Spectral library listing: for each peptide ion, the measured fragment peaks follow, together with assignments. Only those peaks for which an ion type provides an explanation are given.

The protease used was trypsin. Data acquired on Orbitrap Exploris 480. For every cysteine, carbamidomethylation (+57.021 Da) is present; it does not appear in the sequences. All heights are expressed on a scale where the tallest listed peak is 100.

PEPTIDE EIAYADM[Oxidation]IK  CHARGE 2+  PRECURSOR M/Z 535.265
129.102 31 y1-H2O
130.086 10 y1-NH3
136.076 100 Y immonium
147.113 19 y1
215.139 63 a2
260.197 16 y2
529.298 10 y5-CH4SO
593.297 19 y5
692.360 9 y6-CH4SO
763.399 17 y7-CH4SO
827.396 16 y7
Certainty: very strong

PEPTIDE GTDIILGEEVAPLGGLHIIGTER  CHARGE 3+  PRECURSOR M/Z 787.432
187.071 3 internal GE
199.181 2 internal II-CO
201.123 3 internal DI-CO
227.176 2 internal II
229.119 2 internal DI
256.093 5 b3-H2O
274.104 8 b3
316.114 6 internal GEE
359.192 8 a4
369.176 2 b4-H2O
387.187 14 b4
415.182 3 internal GEEV
429.198 2 internal LGEE
462.230 5 y4
472.276 5 a5
482.260 3 b5-H2O
500.271 8 b5
575.315 5 y5
688.400 4 y6
825.457 8 y7
995.563 4 y9
1052.584 16 y10
1165.669 7 y11
1244.714 2 y12-H2O
1262.721 100 y12
1315.751 2 y13-H2O
1333.757 38 y13
1432.830 7 y14
1543.861 2 y15-H2O
1561.870 4 y15
1690.911 3 y16
1747.930 13 y17
1861.018 8 y18
1974.099 5 y19
Certainty: very strong

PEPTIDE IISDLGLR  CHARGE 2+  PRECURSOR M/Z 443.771
158.092 1 y1-NH3
175.119 4 y1
199.180 32 a2
227.176 5 b2
271.177 1 y2-NH3
316.150 1 internal ISD
328.198 2 y3-NH3
345.224 3 y3
373.171 2 internal SDLG
441.282 2 y4-NH3
458.308 35 y4
573.335 6 y5
642.357 1 y6-H2O
643.341 2 y6-NH3
660.367 100 y6
755.439 2 y7-H2O
773.451 25 y7
Certainty: very strong

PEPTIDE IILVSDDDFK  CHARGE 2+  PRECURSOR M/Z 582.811
120.081 25 F immonium
129.102 54 y1-H2O
130.086 37 y1-NH3
147.113 47 y1
199.181 84 a2
227.176 48 b2
294.181 25 y2
433.119 19 internal SDDD
726.294 67 y6
825.362 51 y7
938.446 100 y8
Certainty: very strong

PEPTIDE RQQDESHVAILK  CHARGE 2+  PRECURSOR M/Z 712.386
110.071 2 H immonium
129.102 2 y1-H2O
147.113 3 y1
260.197 5 y2
373.281 3 y3
444.318 5 y4
528.252 4 b4
543.385 1 y5
657.294 2 b5
744.326 5 b6
853.392 10 a7
863.371 5 b7-H2O
881.384 44 b7
896.519 1 y8
952.458 10 a8
963.431 2 b8-NH3
980.454 43 b8
1023.494 5 a9
1034.469 4 b9-NH3
1051.490 100 b9
1136.579 13 a10
1147.557 1 b10-NH3
1164.573 32 b10
1249.662 2 y11-H2O
1277.656 7 b11
1423.766 69 precursor
Certainty: very strong

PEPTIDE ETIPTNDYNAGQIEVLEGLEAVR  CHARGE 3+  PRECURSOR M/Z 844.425
136.076 18 Y immonium
175.119 21 y1
186.087 12 internal NA
213.087 23 b2-H2O
231.098 12 b2
243.134 19 internal IE
326.171 23 b3-H2O
345.225 15 y3
428.179 18 internal PTND
474.267 20 y4
587.352 13 y5
644.372 100 y6
705.282 16 internal PTNDYN
773.415 86 y7
886.499 100 y8
985.569 68 y9
1048.452 12 b9
1096.600 13 y10-H2O
1114.610 99 y10
1119.496 16 b10
1227.697 35 y11
1304.572 27 b12
Certainty: very strong